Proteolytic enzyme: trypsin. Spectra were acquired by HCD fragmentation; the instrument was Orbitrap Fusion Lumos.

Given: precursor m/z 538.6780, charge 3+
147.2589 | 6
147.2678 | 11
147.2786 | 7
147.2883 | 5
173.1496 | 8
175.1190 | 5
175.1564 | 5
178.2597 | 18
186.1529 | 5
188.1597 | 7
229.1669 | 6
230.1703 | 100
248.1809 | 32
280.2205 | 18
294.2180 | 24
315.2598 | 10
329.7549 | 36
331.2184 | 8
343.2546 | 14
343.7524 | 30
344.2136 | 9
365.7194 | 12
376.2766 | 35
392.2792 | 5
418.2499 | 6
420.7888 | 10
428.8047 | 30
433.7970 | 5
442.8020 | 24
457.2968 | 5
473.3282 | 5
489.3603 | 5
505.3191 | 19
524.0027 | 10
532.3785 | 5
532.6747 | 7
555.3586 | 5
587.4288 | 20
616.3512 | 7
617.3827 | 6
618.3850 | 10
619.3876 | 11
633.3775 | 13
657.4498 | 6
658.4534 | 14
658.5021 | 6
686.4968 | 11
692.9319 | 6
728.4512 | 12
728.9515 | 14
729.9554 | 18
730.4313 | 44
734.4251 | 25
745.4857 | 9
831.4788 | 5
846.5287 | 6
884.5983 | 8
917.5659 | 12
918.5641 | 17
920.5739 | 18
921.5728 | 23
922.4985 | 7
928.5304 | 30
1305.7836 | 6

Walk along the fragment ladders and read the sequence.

Precursor: m/z 538.6780; charge: 3+; neutral mass: 1613.012 Da.

With water plus a proton (19.018) as the starting point, the y ladder from the C-terminus reads:
y1 376.2766: +357.2588 = K(+229.16)
y2 505.3191: +129.0425 = E
y3 633.3775: +128.0584 = Q
y4 730.4313: +97.0538 = P
y5 831.4788: +101.0475 = T
y6 928.5304: +97.0516 = P
Step from the last y ion to MH+: 685.49 = a mass that would fit K(+229.16) + V, after taking off the terminal +229.16

b ions, from the N-terminus, starting at a proton (1.007):
b1 587.4288: +586.4215 = K(+229.16) with the terminal +229.16
b2 686.4968: +99.0680 = V
b4 884.5983: +198.1015 = a mass that would fit P + T

Result: [TMT6plex]-K[TMT6plex]VPTPQEK[TMT6plex], 1613.012 Da (calculated).

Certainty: 99%
Fragment matches: 230.1703 (intact tag) | 294.2180 (b1^2+) | 343.7524 (b2^2+) | 365.7194 (y4^2+) | 376.2766 (y1) | 392.2792 (b3^2+) | 433.7970 (b4-H2O^2+) | 442.8020 (b4^2+) | 505.3191 (y2) | 532.6747 (p-H2O^3+) | 555.3586 (b6^2+) | 587.4288 (b1) | 616.3512 (y3-NH3) | 633.3775 (y3) | 658.5021 (a2) | 686.4968 (b2) | 730.4313 (y4) | 831.4788 (y5) | 884.5983 (b4) | 928.5304 (y6)